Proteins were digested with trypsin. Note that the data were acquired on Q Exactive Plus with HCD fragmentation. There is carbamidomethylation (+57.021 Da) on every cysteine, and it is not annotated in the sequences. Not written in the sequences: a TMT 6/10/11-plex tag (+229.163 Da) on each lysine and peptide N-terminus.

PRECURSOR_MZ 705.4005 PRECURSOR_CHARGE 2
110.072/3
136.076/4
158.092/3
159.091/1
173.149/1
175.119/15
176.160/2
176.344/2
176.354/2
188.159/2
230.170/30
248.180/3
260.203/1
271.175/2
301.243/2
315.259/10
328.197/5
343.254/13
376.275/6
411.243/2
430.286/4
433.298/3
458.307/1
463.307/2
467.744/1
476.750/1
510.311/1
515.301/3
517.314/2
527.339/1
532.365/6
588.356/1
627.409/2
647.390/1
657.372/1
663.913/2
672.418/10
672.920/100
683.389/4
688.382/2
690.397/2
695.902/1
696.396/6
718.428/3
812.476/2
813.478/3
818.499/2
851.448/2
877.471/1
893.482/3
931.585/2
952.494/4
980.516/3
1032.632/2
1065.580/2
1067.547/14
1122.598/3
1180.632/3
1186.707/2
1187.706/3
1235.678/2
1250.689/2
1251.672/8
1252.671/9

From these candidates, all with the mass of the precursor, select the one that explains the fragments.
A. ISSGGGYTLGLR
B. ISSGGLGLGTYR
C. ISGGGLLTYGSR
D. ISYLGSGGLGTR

(A)
b and y ions matched in the spectrum: 14 for A, 8 for B, 6 for C and 6 for D.

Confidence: near certain, 99%
Annotation:
230.170 whole tag
175.119 y1
1067.547 y11
343.254 b1
315.259 a1
696.396 parent-H2O++
328.197 y3-NH3
430.286 b2
952.494 b8
136.076 imm(Y)
158.092 y1-NH3
1122.598 b10
980.516 y10
893.482 y9
851.448 b7
688.382 b6
1235.678 b11
1065.580 b9
271.175 y2-NH3
517.314 b3
458.307 y4